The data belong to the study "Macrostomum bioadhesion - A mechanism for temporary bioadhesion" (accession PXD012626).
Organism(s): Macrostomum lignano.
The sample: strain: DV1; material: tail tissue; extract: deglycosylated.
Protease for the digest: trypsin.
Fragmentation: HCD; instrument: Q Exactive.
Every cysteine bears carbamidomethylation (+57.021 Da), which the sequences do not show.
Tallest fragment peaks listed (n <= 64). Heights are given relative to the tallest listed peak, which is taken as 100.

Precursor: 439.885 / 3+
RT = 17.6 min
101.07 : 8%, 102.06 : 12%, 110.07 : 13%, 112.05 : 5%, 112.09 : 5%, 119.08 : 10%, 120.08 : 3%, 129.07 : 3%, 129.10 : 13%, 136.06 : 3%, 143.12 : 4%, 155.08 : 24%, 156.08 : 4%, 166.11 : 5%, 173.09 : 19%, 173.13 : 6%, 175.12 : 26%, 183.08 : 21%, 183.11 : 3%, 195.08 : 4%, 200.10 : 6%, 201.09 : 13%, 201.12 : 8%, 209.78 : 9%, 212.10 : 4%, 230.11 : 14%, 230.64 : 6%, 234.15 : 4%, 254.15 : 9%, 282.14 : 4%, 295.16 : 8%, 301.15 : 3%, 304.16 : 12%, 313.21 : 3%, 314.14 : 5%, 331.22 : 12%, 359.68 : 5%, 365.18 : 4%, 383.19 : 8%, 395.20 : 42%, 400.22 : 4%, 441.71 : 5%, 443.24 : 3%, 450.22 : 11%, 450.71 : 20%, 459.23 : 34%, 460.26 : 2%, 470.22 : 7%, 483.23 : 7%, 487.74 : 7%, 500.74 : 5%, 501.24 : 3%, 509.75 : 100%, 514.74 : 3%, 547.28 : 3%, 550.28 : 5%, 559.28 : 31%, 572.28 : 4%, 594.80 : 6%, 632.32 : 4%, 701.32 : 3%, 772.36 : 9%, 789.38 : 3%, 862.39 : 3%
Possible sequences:
#1 EAVTQAEEERR, 0.99
Theoretical neutral mass: 1316.6321 Da
Intensity explained: 74%
Fragment annotation: 101.07 immonium Q | 102.06 a1 | 112.09 immonium R-NH3 | 166.11 y2++ | 173.09 a2 | 173.13 internal-VT-CO | 175.12 y1 | 183.08 b2-H2O | 183.11 internal-VT-H2O | 200.10 internal-QA | 201.09 b2 | 201.12 internal-VT | 212.10 internal-TQ-H2O | 230.11 internal-TQ | 230.64 y3++ | 282.14 b3-H2O | 295.16 y4++ | 301.15 internal-TQA | 313.21 y2-H2O | 331.22 y2 | 359.68 y5++ | 383.19 b4-H2O | 395.20 y6++ | 400.22 internal-AVTQ | 443.24 y3-NH3 | 450.22 y7-H2O++ | 450.71 y7-NH3++ | 459.23 y7++ | 460.26 y3 | 500.74 y8-H2O++ | 501.24 y8-NH3++ | 509.75 y8++ | 550.28 y9-H2O++ | 559.28 y9++ | 572.28 y4-NH3 | 594.80 y10++ | 701.32 y5-NH3 | 772.36 y6-NH3 | 789.38 y6